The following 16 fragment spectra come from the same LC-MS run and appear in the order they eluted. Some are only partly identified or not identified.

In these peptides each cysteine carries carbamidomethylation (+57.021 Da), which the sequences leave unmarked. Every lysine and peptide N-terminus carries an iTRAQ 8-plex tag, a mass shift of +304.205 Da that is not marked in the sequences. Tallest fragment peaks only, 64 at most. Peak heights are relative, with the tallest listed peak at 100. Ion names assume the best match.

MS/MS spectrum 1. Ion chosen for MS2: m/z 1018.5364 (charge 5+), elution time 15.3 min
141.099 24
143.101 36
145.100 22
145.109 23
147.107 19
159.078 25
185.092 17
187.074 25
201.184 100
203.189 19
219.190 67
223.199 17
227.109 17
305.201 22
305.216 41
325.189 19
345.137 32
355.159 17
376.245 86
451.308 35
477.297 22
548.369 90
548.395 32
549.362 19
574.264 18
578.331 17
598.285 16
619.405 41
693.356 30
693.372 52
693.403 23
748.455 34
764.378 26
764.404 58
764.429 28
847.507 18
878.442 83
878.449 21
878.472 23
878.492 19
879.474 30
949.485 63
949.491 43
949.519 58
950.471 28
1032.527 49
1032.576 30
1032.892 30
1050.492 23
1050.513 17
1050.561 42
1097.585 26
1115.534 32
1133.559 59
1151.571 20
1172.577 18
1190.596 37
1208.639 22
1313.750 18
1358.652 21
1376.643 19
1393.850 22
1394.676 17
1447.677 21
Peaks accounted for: y2 = 548.369, y3 = 619.405, y4 = 748.455, y5 = 847.507, y7 = 1393.850, y14++ = 1097.585, y15++ = 1313.750, y20+++ = 1032.576, y26+++ = 1208.639, b1 = 376.245, b2 = 477.297, b4 = 693.372, b5 = 764.404, b6 = 878.449, b7 = 949.491, b9 = 1151.571, b12 = 1394.676, b8-H2O = 1032.527, b9-H2O = 1133.559, b10-H2O = 1190.596, b12-H2O = 1376.643, b13-H2O = 1447.677, internal-PVQ = 325.189, internal-TGAD = 345.137, internal-PEAG = 355.159
ID: ATTDANATTGADAAGEN[+0.9840]GVPEAGDKPVQMETDNKVEAPK (toss-up) / ATTDANATTGADAAGENGVPEAGDKPVQMETDNKVEAPK selected as M+1 (long shot)
Species: Arachis hypogaea

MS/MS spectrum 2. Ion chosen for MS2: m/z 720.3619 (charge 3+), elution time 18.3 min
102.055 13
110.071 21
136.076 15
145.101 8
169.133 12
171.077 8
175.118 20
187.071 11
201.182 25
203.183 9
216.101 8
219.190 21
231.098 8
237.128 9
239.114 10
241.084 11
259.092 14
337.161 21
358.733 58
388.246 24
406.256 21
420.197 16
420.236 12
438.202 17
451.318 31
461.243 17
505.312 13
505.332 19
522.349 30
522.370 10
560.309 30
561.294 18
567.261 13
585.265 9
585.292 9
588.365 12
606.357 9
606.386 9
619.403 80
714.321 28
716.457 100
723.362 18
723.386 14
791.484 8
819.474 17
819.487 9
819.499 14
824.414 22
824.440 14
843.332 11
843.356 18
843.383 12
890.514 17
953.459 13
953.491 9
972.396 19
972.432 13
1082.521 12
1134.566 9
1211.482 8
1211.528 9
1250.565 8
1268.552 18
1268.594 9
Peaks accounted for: y1 = 175.118, y4 = 461.243, y5 = 560.309, y6 = 723.386, y7 = 824.414, y8 = 953.459, y9 = 1082.521, y10 = 1211.528, y11 = 1268.594, b1 = 406.256, b2 = 505.332, b3 = 606.386, b5 = 819.487, b6 = 890.514, y11-H2O = 1250.565, b3-H2O = 588.365, a5 = 791.484, imm E = 102.055, imm Y = 136.076
ID: TVTNVAGEEETYVNTAR selected as M+1 (near certain)
PTMs: only the fixed ones
Elemental formula: C84[13C]7H148N25[15N]O34
Matched intensity: 25%
Cleavages seen: 13 of 16
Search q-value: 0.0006

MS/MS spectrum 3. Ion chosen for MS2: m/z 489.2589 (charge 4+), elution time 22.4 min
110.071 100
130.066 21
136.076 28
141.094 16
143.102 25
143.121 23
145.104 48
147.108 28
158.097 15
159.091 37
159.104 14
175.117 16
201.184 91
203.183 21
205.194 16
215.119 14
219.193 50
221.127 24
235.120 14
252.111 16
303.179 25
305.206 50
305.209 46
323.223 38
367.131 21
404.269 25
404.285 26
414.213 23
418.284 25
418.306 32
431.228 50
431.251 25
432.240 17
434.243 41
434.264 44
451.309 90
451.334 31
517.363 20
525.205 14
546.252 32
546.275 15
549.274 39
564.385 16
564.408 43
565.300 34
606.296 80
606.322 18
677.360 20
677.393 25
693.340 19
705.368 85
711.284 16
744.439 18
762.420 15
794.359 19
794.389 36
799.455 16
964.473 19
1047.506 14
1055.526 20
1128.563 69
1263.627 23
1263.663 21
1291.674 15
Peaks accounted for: y1 = 175.117, y3 = 303.179, y4 = 431.228, y5 = 546.252, y6 = 693.340, y7 = 794.389, y9 = 964.473, b1 = 434.243, b2 = 549.274, b3 = 606.296, b4 = 705.368, b8 = 1047.506, y4-NH3 = 414.213, cleaved tag = 305.209
ID: EN[+0.9840]GVVADGITFDQGAR (likely)

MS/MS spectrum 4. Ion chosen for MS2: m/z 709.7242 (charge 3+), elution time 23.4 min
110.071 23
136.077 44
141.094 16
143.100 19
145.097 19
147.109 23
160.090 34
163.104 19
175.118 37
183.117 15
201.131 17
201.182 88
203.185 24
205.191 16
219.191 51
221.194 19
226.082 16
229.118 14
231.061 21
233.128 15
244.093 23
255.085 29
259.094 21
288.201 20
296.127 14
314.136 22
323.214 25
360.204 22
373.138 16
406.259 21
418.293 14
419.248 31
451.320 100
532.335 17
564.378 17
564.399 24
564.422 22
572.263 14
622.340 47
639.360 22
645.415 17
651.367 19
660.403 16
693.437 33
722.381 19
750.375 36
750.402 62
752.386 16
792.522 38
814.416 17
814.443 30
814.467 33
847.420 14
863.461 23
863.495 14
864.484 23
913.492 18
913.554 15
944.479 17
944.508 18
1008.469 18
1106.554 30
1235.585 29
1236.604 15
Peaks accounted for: y1 = 451.320, y2 = 564.399, y3 = 693.437, y4 = 792.522, b1 = 406.259, b3 = 622.340, b4 = 750.402, b5 = 863.461, b7 = 1106.554, b8 = 1235.585
ID: TTDQINEEVVELK selected as M+1 (very likely)
PTMs: only the fixed ones
Elemental formula: C78[13C]14H156N22[15N]2O32
Matched intensity: 25%
Cleavages seen: 10 of 12
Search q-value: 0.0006

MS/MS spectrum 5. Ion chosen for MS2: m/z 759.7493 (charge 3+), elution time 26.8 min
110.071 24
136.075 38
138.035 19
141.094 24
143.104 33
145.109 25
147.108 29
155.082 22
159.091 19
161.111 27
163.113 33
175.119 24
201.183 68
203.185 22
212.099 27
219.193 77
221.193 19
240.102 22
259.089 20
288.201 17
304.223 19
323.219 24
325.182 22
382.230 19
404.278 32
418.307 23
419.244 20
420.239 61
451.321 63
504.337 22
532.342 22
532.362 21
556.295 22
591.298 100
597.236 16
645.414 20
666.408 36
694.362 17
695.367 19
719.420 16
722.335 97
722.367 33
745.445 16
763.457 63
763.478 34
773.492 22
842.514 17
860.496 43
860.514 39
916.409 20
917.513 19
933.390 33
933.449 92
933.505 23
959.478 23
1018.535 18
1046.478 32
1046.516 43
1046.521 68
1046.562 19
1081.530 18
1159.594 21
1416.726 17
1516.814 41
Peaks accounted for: y1 = 451.321, y4 = 666.408, y5 = 763.457, y5++ = 382.230, y6 = 860.514, b1 = 420.239, b3 = 591.298, b4 = 722.335, b6 = 933.449, b7 = 1046.521, b8 = 1159.594, b11 = 1416.726, y5-H2O = 745.445, y6-H2O = 842.514, b6-NH3 = 916.409
ID: DGNMPNLILSGPPGTGK selected as M+1 (near certain)
PTMs: only the fixed ones
Elemental formula: C85[13C]14H166N26[15N]2O30S
Matched intensity: 36%
Cleavages seen: 10 of 16
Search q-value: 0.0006

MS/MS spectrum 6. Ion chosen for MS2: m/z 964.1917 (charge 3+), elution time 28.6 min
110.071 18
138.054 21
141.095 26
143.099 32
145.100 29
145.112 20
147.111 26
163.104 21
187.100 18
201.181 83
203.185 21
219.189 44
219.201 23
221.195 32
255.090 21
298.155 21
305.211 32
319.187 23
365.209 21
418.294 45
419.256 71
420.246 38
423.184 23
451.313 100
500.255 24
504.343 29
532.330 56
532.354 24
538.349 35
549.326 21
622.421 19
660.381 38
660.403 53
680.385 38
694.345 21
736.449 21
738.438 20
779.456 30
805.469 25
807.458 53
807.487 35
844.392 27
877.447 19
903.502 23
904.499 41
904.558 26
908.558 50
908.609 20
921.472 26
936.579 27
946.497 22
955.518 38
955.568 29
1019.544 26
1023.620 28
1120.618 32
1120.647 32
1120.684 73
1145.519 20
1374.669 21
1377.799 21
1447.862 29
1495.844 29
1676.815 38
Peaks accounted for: y1 = 451.313, y12 = 1676.815, b1 = 418.294, b6 = 805.469, y2-NH3 = 549.326, y5-H2O = 904.499, imm H = 110.071, cleaved tag = 305.211
ID: IMGAAGVPLVPGYHGNEQDIDK selected as M+1 (long shot) / PTFARFLSLLDNYNPNQGSK (long shot)

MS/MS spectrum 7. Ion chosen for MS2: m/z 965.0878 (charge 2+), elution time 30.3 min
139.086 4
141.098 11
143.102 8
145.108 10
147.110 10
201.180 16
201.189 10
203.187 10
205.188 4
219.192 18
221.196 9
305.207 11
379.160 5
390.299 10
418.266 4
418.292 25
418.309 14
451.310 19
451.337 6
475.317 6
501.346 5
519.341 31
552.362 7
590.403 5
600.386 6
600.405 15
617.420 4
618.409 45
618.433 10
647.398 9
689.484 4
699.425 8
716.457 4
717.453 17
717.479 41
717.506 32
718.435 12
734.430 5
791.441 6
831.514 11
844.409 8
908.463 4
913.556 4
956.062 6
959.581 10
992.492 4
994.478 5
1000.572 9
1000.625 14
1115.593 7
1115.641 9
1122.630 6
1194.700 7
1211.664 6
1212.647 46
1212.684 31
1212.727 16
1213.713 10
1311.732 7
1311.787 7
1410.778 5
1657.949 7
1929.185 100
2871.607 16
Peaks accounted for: y1 = 451.310, y2 = 552.362, y3 = 699.425, y5 = 913.556, y6 = 1000.572, y7 = 1115.641, y8 = 1212.684, y9 = 1311.732, y10 = 1410.778, b1 = 418.292, b2 = 519.341, b3 = 618.409, b4 = 717.479, b3-H2O = 600.405, b9-H2O = 1212.727, b9-NH3 = 1213.713, a1 = 390.299, a3 = 590.403, a4 = 689.484, prec-H2O++ = 956.062
ID: ITVVPN[+0.9840]SLTFTK (very likely)
PTMs: deamidation on N6
Elemental formula: C75[13C]14H149N19[15N]2O25
Precursor mass error: +8.6 ppm
Matched intensity: 37%
Cleavages seen: 10 of 11
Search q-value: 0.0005

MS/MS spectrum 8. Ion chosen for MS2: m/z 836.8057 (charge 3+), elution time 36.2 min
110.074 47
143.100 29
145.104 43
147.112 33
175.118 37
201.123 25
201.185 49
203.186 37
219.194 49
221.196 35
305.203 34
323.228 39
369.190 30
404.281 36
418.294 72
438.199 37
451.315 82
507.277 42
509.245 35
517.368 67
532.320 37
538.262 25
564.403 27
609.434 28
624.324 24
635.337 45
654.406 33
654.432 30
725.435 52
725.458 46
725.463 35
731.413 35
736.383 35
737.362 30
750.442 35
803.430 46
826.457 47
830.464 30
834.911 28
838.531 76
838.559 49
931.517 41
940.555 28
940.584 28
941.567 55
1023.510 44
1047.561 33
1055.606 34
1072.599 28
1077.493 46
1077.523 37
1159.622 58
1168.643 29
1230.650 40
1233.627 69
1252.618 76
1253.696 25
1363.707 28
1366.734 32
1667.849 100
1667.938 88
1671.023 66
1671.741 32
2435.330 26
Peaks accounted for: y1 = 175.118, y6 = 731.413, y7 = 830.464, y8 = 931.517, y10 = 1159.622, y11 = 1230.650, y15 = 1667.849, b1 = 404.281, b2 = 517.368, b3 = 654.432, b4 = 725.463, b5 = 838.559, internal-PPNE = 438.199, imm H = 110.074
ID: VLHAIPPNEAIDTVEVLQSR selected as M+3 (very likely)
PTMs: only the fixed ones
Elemental formula: C104[13C]7H185N30[15N]O34
Matched intensity: 24%
Cleavages seen: 11 of 19
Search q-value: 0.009

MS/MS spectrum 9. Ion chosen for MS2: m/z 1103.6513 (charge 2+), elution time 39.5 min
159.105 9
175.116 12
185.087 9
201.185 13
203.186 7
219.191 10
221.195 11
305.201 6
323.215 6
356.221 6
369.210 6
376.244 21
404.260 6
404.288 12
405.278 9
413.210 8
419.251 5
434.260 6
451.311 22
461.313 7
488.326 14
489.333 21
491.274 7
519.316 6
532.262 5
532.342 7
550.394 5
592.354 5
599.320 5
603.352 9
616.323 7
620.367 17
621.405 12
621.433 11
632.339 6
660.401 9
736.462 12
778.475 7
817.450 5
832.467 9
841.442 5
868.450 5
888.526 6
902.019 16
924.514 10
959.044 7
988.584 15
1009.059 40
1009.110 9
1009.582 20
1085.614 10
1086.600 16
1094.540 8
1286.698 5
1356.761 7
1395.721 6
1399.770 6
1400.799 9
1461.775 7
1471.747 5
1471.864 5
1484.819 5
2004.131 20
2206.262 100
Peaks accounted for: y1 = 451.311, y2 = 550.394, y3 = 621.433, b1 = 376.244, b2 = 489.333, b3 = 620.367, b5 = 832.467, b9 = 1286.698, b10 = 1399.770, y11-NH3 = 1471.864
ID: AIMPDIVNQLANAVK selected as M+1 (very likely) / AIMPDIVNQLAN[+0.9840]AVK (long shot)
PTMs: only the fixed ones
Elemental formula: C84[13C]14H169N25[15N]2O27S
Matched intensity: 17%
Cleavages seen: 9 of 14
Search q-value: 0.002
Species: Arachis hypogaea

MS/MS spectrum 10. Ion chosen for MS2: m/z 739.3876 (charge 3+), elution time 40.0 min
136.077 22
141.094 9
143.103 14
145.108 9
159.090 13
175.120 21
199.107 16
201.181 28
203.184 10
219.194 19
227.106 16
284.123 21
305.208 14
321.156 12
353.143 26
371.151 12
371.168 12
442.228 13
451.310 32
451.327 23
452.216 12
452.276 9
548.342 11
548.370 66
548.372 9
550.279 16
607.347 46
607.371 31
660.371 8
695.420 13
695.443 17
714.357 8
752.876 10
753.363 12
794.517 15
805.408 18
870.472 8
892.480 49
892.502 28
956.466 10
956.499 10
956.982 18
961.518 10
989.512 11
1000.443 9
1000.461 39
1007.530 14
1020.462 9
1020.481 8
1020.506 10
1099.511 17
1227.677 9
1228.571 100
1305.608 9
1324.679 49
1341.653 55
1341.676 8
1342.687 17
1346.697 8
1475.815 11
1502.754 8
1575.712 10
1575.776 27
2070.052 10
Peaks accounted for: y1 = 175.120, y5 = 607.347, y8 = 892.480, y9 = 1007.530, y12 = 1346.697, b1 = 452.276, b4 = 870.472, b8 = 1324.679, b11++ = 805.408, y2-NH3 = 321.156, y9-H2O = 989.512, imm Y = 136.077
ID: FFDRPLEN[+0.9840]GLDVGIYR (toss-up)

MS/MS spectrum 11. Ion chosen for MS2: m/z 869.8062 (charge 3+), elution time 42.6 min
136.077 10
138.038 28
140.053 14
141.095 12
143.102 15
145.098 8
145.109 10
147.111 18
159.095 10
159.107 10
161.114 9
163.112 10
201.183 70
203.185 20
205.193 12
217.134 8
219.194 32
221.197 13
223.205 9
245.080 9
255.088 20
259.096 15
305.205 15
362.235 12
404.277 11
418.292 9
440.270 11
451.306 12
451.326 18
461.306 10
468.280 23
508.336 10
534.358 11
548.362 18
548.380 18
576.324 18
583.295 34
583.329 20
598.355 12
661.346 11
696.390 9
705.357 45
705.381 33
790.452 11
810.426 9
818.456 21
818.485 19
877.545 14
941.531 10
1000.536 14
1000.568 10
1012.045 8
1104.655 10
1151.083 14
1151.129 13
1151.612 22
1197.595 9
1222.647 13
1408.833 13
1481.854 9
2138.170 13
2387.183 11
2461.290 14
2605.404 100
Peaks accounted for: y1 = 451.326, y2 = 548.380, y14++ = 1012.045, y15 = 2138.170, b1 = 468.280, b2 = 583.295, b3 = 696.390, b4 = 810.426, y5-H2O = 877.545, imm Y = 136.077
ID: YDINEEELRPFFSLPK selected as M+2 (toss-up)

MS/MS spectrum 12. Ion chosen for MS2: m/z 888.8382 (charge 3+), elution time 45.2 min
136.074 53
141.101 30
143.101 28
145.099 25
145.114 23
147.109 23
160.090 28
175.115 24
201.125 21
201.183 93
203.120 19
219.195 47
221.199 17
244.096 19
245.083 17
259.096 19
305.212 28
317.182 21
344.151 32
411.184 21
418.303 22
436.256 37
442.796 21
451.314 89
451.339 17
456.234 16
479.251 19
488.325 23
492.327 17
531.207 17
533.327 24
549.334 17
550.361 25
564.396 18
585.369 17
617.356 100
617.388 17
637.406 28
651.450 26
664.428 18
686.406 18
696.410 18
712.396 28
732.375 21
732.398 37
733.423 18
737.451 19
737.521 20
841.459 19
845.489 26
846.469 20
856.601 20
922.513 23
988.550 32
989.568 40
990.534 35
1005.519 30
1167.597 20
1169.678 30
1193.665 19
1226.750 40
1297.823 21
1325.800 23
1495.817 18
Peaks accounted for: y4 = 488.325, y5 = 617.356, y6 = 732.398, y7 = 845.489, y13 = 1495.817, b1 = 737.521, b2++ = 442.796, b3++ = 492.327, b5++ = 585.369, b6 = 1226.750, b7 = 1325.800, y8-NH3++ = 479.251, a2 = 856.601, a7 = 1297.823, internal-ADG = 244.096, internal-N[+0.9840]EV = 344.151
ID: KFVADGVFFAELN[+0.9840]EVLTR (very likely)
PTMs: deamidation on N13
Elemental formula: C110[13C]14H194N28[15N]2O34
Precursor mass error: +5.4 ppm
Matched intensity: 26%
Cleavages seen: 10 of 17
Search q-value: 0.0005

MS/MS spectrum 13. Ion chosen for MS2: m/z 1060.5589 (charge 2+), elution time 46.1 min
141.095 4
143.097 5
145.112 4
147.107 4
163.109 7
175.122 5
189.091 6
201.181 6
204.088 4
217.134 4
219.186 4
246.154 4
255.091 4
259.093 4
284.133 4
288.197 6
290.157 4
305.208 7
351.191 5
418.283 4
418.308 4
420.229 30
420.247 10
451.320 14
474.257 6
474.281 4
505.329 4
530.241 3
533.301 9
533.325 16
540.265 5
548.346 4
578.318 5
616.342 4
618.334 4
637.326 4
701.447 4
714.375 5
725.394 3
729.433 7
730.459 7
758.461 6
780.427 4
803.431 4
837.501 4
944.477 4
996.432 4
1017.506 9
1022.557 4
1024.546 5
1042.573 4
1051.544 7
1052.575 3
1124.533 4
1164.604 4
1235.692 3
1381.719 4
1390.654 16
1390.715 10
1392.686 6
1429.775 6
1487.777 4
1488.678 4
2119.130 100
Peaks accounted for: y1 = 175.122, y2 = 246.154, y9 = 1017.506, y12 = 1390.654, b1 = 420.247, b2 = 533.325, b4 = 729.433, b11 = 1487.777, a2 = 505.329, a4 = 701.447, prec-NH3++ = 1051.544, cleaved tag = 305.208
ID: DLPVPEFGSLQAWEAR selected as M+1 (very likely)
PTMs: only the fixed ones
Elemental formula: C90[13C]7H147N24[15N]O28
Matched intensity: 20%
Cleavages seen: 7 of 15
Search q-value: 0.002

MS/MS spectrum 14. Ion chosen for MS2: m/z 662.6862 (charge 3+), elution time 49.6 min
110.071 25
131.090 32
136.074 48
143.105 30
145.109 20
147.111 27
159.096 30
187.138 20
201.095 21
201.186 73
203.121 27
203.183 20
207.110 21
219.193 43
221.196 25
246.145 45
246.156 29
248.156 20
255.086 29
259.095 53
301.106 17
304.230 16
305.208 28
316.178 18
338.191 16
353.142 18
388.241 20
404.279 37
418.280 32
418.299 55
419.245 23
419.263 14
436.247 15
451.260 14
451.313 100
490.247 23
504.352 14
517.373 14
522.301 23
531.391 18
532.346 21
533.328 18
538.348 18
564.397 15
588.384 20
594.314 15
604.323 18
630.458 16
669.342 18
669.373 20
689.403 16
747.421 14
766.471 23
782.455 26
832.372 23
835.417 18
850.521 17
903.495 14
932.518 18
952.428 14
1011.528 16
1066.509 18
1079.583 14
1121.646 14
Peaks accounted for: y3 = 451.260, y4 = 522.301, y5 = 669.373, y6 = 782.455, y8 = 1011.528, b1 = 419.263, b2 = 532.346, b5 = 903.495, a2 = 504.352, imm Y = 136.074
ID: NLEIEANDIFAIYR selected as M+1 (likely)

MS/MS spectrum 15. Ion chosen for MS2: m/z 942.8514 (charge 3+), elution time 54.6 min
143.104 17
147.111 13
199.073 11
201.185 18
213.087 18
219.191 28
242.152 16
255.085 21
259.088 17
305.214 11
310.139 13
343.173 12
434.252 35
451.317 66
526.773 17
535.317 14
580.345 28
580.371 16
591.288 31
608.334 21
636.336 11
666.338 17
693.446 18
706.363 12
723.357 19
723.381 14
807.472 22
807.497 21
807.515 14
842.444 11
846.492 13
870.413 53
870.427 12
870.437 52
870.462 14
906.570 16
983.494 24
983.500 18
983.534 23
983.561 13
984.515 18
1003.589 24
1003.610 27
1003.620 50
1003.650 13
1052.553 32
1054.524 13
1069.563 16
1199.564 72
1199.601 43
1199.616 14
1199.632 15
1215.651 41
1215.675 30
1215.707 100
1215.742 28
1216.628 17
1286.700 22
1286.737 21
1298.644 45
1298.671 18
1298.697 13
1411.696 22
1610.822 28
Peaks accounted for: y1 = 451.317, y2 = 580.371, y3 = 693.446, y4 = 807.497, y5 = 906.570, y6 = 1003.610, y8 = 1215.675, y9 = 1286.737, b1 = 434.252, b3 = 666.338, b4 = 723.357, b5 = 870.437, b6 = 983.534, b8 = 1199.601, b9 = 1298.671, b12 = 1610.822, b7-H2O = 1052.553, a5 = 842.444, internal-PDP = 310.139, internal-PDPVNL = 636.336, cleaved tag = 305.214
ID: ETMGFLSEVLQAPDPVNLEK selected as M+1 (very likely)
PTMs: only the fixed ones
Elemental formula: C112[13C]14H205N29[15N]2O39S
Matched intensity: 34%
Cleavages seen: 15 of 19
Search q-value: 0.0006

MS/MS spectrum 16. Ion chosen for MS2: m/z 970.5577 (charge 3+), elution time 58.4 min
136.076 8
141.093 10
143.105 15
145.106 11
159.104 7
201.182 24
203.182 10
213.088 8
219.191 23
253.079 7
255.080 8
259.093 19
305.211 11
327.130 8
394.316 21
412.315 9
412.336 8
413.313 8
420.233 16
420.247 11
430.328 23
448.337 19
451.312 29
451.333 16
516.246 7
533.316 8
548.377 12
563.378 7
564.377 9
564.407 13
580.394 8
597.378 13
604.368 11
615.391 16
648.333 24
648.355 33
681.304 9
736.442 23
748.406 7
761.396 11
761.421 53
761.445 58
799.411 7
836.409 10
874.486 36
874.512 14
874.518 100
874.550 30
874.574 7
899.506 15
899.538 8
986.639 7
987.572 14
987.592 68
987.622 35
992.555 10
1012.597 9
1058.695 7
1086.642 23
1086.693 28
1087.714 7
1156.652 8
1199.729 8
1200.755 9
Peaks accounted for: y1 = 451.312, y2 = 564.407, y4 = 736.442, y5 = 899.506, y6 = 1012.597, y8 = 1156.652, y12++ = 799.411, b1 = 420.233, b2 = 533.316, b3 = 648.355, b4 = 761.445, b5 = 874.518, b6 = 987.592, internal-PDN = 327.130, imm Y = 136.076, cleaved tag = 305.211
ID: DLDLLIVILPDNN[+0.9840]GSLYGDLK (toss-up) / DLDLLIVILPDNNGSLYGDLK selected as M+1 (long shot) / DLDLLIVILPDN[+0.9840]NGSLYGDLK (long shot)

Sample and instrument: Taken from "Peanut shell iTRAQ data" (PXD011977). Material from Arachis hypogaea was analysed. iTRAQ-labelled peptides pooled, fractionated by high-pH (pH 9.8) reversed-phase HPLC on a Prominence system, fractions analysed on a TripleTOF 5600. The peptides result from digestion with trypsin. Tandem mass spectra were obtained on TripleTOF 5600.